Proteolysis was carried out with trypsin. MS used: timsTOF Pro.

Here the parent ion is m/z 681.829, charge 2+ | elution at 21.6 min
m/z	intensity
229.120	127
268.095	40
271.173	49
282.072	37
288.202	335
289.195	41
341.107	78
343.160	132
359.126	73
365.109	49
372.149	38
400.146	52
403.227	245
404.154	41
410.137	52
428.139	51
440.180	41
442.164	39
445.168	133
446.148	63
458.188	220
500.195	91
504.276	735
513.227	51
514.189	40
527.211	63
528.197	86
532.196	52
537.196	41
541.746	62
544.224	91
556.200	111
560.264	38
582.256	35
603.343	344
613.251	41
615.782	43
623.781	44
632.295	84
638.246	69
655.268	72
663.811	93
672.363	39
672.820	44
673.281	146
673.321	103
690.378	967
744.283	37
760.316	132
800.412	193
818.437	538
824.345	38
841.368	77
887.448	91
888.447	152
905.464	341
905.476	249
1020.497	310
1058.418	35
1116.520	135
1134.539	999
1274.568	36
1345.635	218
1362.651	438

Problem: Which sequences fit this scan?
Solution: VENDSQSVTDIR (confidence 99%)

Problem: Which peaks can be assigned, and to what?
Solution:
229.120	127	b2
268.095	40	?
271.173	49	y2-NH3
282.072	37	?
288.202	335	y2
289.195	41	?
341.107	78	?
343.160	132	b3
359.126	73	?
365.109	49	?
372.149	38	?
400.146	52	?
403.227	245	y3
404.154	41	?
410.137	52	?
428.139	51	?
440.180	41	b4-H2O
442.164	39	?
445.168	133	internal NDSQ
446.148	63	?
458.188	220	b4
500.195	91	?
504.276	735	y4
513.227	51	?
514.189	40	?
527.211	63	b5-H2O
528.197	86	b5-NH3
532.196	52	?
537.196	41	?
541.746	62	?
544.224	91	?
556.200	111	?
560.264	38	?
582.256	35	?
603.343	344	y5
613.251	41	?
615.782	43	?
623.781	44	y11-NH3²⁺
632.295	84	y11²⁺
638.246	69	?
655.268	72	b6-H2O
663.811	93	?
672.363	39	y6-H2O
672.820	44	precursor-H2O²⁺
673.281	146	b6
673.321	103	precursor-NH3²⁺
690.378	967	y6
744.283	37	?
760.316	132	b7
800.412	193	y7-H2O
818.437	538	y7
824.345	38	?
841.368	77	b8-H2O
887.448	91	y8-H2O
888.447	152	y8-NH3
905.464	341	y8
905.476	249	?
1020.497	310	y9
1058.418	35	b10-NH3
1116.520	135	y10-H2O
1134.539	999	y10
1274.568	36	?
1345.635	218	?
1362.651	438	precursor

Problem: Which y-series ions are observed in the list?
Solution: y2, y3, y4, y5, y6, y7, y8, y9, y10 and y11.

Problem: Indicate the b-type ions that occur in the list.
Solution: b2, b3, b4, b6 and b7.

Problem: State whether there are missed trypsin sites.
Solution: Zero.

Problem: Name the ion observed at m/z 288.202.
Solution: m/z 288.202 is identified as y2, representing the last 2 residues (IR), charge 1+.